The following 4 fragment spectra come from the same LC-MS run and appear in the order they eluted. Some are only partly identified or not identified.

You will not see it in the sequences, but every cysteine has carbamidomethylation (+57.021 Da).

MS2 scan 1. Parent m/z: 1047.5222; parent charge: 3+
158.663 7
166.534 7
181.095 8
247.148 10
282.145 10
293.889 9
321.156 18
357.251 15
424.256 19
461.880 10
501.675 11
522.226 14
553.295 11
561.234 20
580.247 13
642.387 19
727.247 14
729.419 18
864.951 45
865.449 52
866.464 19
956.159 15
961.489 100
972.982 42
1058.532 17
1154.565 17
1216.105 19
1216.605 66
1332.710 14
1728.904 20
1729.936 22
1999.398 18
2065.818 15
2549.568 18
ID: QEPPSGITSQAVTDPTAEYSTIHSPSTPIK picked at isotope +1 [0.60]
Measured neutral mass: 3139.545 Da (M+1 peak)
Marked peaks: 357.251: y3, 642.387: y6, 729.419: y7, 866.464: y8, 1728.904: y16, 864.951: y16^2+, 972.982: y18^2+, 1216.105: y23^2+, 961.489: y28^3+, 522.226: b5-17, 282.145: internal PPS, 865.449: y16^2+ 13C, 1216.605: y23^2+ 13C

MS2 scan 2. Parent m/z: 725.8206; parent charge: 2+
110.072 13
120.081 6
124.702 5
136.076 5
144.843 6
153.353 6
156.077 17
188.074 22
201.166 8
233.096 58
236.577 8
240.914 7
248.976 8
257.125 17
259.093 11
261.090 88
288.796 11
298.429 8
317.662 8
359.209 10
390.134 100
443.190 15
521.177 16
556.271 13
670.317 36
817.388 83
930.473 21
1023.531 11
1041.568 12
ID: MEEMIFNLADTH [0.99]
Theoretical neutral mass: 1449.6268 Da
Measured neutral mass: 1449.627 Da
Marked peaks: 156.077: y1, 257.125: y2, 443.190: y4, 556.271: y5, 670.317: y6, 817.388: y7, 930.473: y8, 261.090: b2, 390.134: b3, 521.177: b4, 233.096: a2, 259.093: internal EE, 110.072: immonium H, 120.081: immonium F

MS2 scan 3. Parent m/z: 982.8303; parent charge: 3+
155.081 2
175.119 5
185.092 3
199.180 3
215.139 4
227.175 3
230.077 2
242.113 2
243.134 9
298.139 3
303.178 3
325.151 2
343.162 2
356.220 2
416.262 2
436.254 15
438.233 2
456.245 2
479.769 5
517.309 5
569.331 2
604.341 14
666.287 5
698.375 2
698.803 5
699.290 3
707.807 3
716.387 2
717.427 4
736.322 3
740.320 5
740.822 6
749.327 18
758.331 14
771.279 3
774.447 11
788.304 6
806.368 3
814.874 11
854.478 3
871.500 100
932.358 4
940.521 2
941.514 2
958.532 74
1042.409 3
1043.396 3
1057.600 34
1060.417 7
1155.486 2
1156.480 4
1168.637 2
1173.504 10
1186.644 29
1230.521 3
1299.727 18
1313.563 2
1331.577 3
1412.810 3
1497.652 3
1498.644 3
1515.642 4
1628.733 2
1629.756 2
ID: NGCLIACGSQLGTTTLLEVSPGLSTLQR [0.90]
Theoretical neutral mass: 2945.4950 Da
Protein's organism: Homo sapiens
Measured neutral mass: 2945.469 Da
Marked peaks: 175.119: y1, 303.178: y2, 416.262: y3, 517.309: y4, 604.341: y5, 717.427: y6, 774.447: y7, 871.500: y8, 436.254: y8^2+, 958.532: y9, 479.769: y9^2+, 1057.600: y10, 1186.644: y11, 1299.727: y12, 1412.810: y13, 854.478: y8-17, 940.521: y9-18, 941.514: y9-17, 1168.637: y11-18, 155.081: internal PG, 185.092: internal SP, 199.180: internal LI-28, 215.139: internal TL, 227.175: internal LI, 242.113: internal SPG, 243.134: internal LE, 356.220: internal LLE, 456.245: internal PGLST, 569.331: internal PGLSTL

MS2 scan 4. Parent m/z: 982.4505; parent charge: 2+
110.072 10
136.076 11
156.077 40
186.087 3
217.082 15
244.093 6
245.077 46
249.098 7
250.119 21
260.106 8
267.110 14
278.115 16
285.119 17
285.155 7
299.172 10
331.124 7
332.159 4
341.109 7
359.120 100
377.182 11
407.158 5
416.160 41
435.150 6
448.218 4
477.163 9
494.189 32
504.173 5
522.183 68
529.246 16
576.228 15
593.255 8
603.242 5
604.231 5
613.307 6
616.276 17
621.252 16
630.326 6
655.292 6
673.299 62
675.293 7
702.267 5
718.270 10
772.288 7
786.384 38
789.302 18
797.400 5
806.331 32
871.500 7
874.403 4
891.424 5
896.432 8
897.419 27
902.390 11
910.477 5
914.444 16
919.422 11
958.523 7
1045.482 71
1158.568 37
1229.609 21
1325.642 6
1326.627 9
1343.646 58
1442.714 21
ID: DENYVNAIMQLGSIMEH [0.99]
Theoretical neutral mass: 1962.8815 Da
Protein's organism: Homo sapiens
Measured neutral mass: 1962.886 Da
Marked peaks: 156.077: y1, 285.119: y2, 416.160: y3, 529.246: y4, 616.276: y5, 673.299: y6, 786.384: y7, 914.444: y8, 1045.482: y9, 1158.568: y10, 1229.609: y11, 1343.646: y12, 1442.714: y13, 245.077: b2, 359.120: b3, 522.183: b4, 621.252: b5, 806.331: b7, 919.422: b8, 267.110: y2-18, 655.292: y6-18, 896.432: y8-18, 897.419: y8-17, 1325.642: y12-18, 1326.627: y12-17, 341.109: b3-18, 504.173: b4-18, 603.242: b5-18, 604.231: b5-17, 718.270: b6-17, 789.302: b7-17, 902.390: b8-17, 217.082: a2, 331.124: a3, 494.189: a4, 593.255: a5, 891.424: a8, 186.087: internal NA, 244.093: internal EN, 250.119: internal NY-28, 260.106: internal MQ, 278.115: internal NY, 285.155: internal VNA, 299.172: internal NAI, 377.182: internal NYV, 407.158: internal ENY, 448.218: internal YVNA, 110.072: immonium H, 136.076: immonium Y

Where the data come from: Source species: Homo sapiens. Dissociation method: HCD.